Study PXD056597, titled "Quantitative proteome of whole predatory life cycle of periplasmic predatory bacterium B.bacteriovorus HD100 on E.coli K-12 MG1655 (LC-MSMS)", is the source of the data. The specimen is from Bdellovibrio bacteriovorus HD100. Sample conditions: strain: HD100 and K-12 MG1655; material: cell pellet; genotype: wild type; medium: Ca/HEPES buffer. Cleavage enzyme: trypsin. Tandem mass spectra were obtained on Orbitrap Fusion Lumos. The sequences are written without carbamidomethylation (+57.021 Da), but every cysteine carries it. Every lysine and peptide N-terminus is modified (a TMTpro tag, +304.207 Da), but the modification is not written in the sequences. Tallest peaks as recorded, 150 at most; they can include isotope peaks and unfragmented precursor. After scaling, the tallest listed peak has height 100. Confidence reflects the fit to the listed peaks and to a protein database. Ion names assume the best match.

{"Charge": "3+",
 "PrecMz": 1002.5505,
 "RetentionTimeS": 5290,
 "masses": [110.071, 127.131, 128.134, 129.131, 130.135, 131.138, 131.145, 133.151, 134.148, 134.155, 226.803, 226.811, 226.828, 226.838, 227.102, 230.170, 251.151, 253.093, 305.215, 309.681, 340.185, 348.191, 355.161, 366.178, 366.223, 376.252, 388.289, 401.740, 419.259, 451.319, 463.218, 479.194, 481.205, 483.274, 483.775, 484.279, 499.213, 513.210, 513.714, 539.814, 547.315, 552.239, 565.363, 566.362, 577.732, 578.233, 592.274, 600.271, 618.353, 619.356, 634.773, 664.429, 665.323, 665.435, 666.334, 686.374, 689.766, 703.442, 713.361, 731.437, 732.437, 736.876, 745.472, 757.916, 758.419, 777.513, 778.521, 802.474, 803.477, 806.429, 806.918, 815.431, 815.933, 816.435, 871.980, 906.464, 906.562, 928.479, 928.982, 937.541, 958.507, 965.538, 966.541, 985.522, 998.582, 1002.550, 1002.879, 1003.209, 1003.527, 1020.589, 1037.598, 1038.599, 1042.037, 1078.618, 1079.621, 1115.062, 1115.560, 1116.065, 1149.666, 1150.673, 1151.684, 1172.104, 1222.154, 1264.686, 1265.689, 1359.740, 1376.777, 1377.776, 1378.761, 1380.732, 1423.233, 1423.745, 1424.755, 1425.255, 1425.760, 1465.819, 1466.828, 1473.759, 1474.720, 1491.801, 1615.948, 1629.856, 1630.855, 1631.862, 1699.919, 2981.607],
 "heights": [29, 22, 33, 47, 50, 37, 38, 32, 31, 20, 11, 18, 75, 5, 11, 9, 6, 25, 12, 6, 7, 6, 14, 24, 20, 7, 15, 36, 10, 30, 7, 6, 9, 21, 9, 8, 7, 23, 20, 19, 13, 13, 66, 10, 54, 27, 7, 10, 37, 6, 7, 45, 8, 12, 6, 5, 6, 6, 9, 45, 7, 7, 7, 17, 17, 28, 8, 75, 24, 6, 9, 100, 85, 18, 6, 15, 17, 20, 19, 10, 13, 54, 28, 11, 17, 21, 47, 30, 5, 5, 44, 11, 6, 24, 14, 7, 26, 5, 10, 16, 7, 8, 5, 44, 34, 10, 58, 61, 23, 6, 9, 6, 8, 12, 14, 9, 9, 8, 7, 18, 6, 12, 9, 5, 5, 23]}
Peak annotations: 110.071 (H immonium), 127.131 (tag reporter), 128.134 (tag reporter), 129.131 (tag reporter), 130.135 (tag reporter), 131.138 (tag reporter), 131.145 (tag reporter), 133.151 (tag reporter), 134.148 (tag reporter), 134.155 (tag reporter), 227.102 (int. PE), 251.151 (int. LH), 253.093 (int. HD), 305.215 (cleaved tag), 340.185 (int. PEI), 348.191 (int. LAY), 366.178 (int. DLH), 419.259 (b1), 451.319 (y1), 463.218 (int. YLAD), 481.205 (int. DLHD), 547.315 (b2), 565.363 (y2), 566.362 (y2 13C), 600.271 (int. PEIME), 618.353 (b3), 619.356 (b3 13C), 664.429 (y3), 665.435 (y3 13C), 703.442 (a4), 731.437 (b4), 732.437 (b4 13C), 757.916 (b11^2+), 758.419 (b11^2+ 13C), 777.513 (y4), 778.521 (y4 13C), 802.474 (b5), 803.477 (b5 13C), 806.429 (b12-H2O^2+), 806.918 (b12-NH3^2+), 815.431 (b12^2+), 815.933 (b12^2+ 13C), 816.435 (b12^2+ 13C2), 906.562 (y5), 928.479 (b14^2+), 928.982 (b14^2+ 13C), 937.541 (a6), 965.538 (b6), 966.541 (b6 13C), 1002.550 (precursor^3+), 1002.879 (precursor^3+ 13C), 1003.209 (precursor^3+ 13C2), 1037.598 (y6), 1038.599 (y6 13C), 1042.037 (b16-NH3^2+), 1078.618 (b7), 1079.621 (b7 13C), 1115.062 (b17^2+), 1149.666 (b8), 1150.673 (y7), 1151.684 (y7 13C), 1264.686 (b9), 1265.689 (b9 13C), 1376.777 (y9), 1377.776 (b10), 1491.801 (y10), 1629.856 (b12), 1630.855 (b12 13C), 1631.862 (b12 13C2)
Peptide matches:
* NQALAYLADLHDPEIMEIVNK	almost certain
Modified residues: only the fixed ones | Error: +3.6 ppm | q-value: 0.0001 | Taxon: Bdellovibrio bacteriovorus | Neutral mass: 3004.630 Da | Residues whose order the peaks leave open: P13-E14